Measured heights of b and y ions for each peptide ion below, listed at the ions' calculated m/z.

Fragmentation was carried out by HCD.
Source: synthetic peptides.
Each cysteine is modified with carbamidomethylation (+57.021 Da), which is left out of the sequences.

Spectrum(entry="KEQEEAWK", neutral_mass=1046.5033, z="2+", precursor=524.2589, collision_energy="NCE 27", x=[147.113, 258.145, 333.192, 404.229, 515.246, 533.272, 644.289, 662.314, 715.326, 790.373, 901.405, 919.416], intensity=[500, 50, 280, 180, 370, 140, 60, 190, 280, 500, 539, 999], ann=["y(1)", "b(2)", "y(2)", "y(3)", "b(4)", "y(4)", "b(5)", "y(5)", "b(6)", "y(6)", "b(7)", "y(7)"])

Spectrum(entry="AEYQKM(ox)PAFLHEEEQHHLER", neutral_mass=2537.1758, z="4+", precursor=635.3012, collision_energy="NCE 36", x=[175.119, 201.087, 277.656, 304.162, 346.185, 364.150, 417.246, 448.541, 486.236, 554.305, 591.289, 603.779, 620.304, 672.308, 691.363, 728.850, 767.339, 802.384, 819.422, 837.903, 886.429, 948.465, 1077.507, 1206.550, 1343.609, 1456.693], intensity=[423, 467, 402, 109, 98, 98, 532, 402, 54, 956, 402, 348, 76, 999, 293, 304, 109, 293, 271, 271, 760, 239, 391, 510, 228, 76], ann=["y(1)", "b(2)", "y(4)++", "y(2)", "y(5)++", "b(3)", "y(3)", "y(10)+++", "y(11)+++", "y(4)", "y(14)+++", "y(9)++", "b(5)", "y(10)++", "y(5)", "y(11)++", "b(6)", "y(12)++", "y(6)", "y(13)++", "y(14)++", "y(7)", "y(8)", "y(9)", "y(10)", "y(11)"])

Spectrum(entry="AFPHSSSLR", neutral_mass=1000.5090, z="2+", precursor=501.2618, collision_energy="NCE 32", x=[175.119, 219.113, 343.683, 392.209, 462.267, 465.743, 549.299, 686.358, 783.411], intensity=[40, 50, 519, 999, 60, 40, 500, 200, 380], ann=["y(1)", "b(2)", "y(6)++", "y(7)++", "y(4)", "y(8)++", "y(5)", "y(6)", "y(7)"])

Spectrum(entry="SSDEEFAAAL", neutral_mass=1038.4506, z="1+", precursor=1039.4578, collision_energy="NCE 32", x=[132.102, 203.139, 274.176, 290.098, 419.141, 548.183, 695.252, 766.289, 837.326], intensity=[100, 180, 120, 609, 589, 999, 579, 799, 529], ann=["y(1)", "y(2)", "y(3)", "b(3)", "b(4)", "b(5)", "b(6)", "b(7)", "b(8)"])

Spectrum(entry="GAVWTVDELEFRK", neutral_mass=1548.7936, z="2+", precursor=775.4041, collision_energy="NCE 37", x=[129.066, 147.113, 228.134, 303.214, 411.229, 414.214, 450.282, 468.743, 515.261, 518.277, 568.801, 579.325, 661.841, 692.409, 821.452, 936.479, 1035.547, 1136.595, 1322.674, 1403.695, 1421.742], intensity=[60, 40, 340, 80, 20, 170, 470, 20, 70, 40, 30, 180, 40, 320, 679, 739, 659, 999, 370, 10, 20], ann=["b(2)", "y(1)", "b(3)", "y(2)", "y(6)++", "b(4)", "y(3)", "y(7)++", "b(5)", "y(8)++", "y(9)++", "y(4)", "y(10)++", "y(5)", "y(6)", "y(7)", "y(8)", "y(9)", "y(10)", "b(12)", "y(11)"])